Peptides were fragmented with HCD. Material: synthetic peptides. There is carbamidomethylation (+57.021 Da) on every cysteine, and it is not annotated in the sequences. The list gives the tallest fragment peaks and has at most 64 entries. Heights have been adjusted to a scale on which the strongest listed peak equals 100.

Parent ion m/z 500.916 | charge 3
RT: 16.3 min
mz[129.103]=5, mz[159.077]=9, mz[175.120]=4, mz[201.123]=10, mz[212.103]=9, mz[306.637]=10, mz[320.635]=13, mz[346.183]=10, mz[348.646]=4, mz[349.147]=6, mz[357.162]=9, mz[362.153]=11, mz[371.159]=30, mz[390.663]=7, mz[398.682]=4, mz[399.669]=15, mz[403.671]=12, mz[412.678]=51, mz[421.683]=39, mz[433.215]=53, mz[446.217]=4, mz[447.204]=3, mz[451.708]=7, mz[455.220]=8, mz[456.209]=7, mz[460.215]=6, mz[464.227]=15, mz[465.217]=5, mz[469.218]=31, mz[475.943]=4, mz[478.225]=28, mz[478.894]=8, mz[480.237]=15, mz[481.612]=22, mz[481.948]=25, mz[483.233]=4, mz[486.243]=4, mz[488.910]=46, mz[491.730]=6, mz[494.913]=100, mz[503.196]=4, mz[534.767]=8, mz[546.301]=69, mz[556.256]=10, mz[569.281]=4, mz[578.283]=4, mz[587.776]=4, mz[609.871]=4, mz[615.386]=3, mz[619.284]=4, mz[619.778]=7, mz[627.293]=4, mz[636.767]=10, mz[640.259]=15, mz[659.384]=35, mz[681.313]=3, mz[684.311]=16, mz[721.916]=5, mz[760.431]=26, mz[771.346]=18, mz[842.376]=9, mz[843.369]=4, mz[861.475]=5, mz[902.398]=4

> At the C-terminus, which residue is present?
Arginine, R.

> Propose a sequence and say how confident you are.
1. ACRDHTTILSGNR, very high

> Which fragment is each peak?
mz,ion
175.120,y(1)+
201.123,internal LS
320.635,b(5)++
346.183,y(3)+
362.153,b(6)-H2O++
371.159,b(6)++
412.678,b(7)-H2O++
421.683,b(7)++
433.215,y(4)+
469.218,b(8)-H2O++
478.225,b(8)++
494.913,p-H2O+++
534.767,b(9)++
546.301,y(5)+
569.281,b(10)-H2O++
578.283,b(10)++
640.259,b(5)+
659.384,y(6)+
760.431,y(7)+
861.475,y(8)+

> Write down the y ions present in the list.
y1, y3, y4, y5, y6, y7 and y8.

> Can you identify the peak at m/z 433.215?
The annotation at m/z 433.215 is y(4)+, which stands for the last 4 residues (SGNR), charge 1+.